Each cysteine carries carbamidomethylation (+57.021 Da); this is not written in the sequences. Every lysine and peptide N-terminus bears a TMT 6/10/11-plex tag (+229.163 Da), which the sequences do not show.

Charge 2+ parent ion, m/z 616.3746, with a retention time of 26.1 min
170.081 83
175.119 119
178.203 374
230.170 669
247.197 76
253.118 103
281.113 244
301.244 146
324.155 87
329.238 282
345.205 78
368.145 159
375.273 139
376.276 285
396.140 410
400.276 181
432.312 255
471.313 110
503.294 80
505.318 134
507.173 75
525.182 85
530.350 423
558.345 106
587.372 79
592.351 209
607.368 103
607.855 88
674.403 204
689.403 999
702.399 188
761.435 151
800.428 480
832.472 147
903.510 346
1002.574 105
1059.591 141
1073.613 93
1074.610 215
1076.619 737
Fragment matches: [(230.170, "whole tag"), (301.244, "a1"), (329.238, "b1"), (376.276, "y1"), (400.276, "b2"), (471.313, "b3"), (530.350, "y3"), (558.345, "b4"), (607.368, "precursor-H2O²⁺"), (607.855, "precursor-NH3²⁺"), (674.403, "y5"), (702.399, "b6"), (761.435, "y6"), (832.472, "y7"), (903.510, "y8")]
Top hit: VAASGSPGK, 99%
Elemental formula: C48[13C]8H96N12[15N]2O16
Precursor mass error: +0.7 ppm
Share of listed intensity explained: 38%
Cleavages seen: 6 of 8
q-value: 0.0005
Protein match: Zinc finger CCCH-type antiviral protein 1 (Zc3hav1, Q3UPF5)
Position in protein: 548-556

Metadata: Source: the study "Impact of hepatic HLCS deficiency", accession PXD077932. The origin of the sample is Mus musculus. Recorded for this sample: run type: fraction series; material: liver; genotype: Hlcs floxed; time: 24 h fasted; tmt mix: eGFP-injected control and iCre-injected Hlcs liver knockout; fraction: 5. The digestion used trypsin. Instrument: Orbitrap Fusion Lumos; fragmentation: HCD.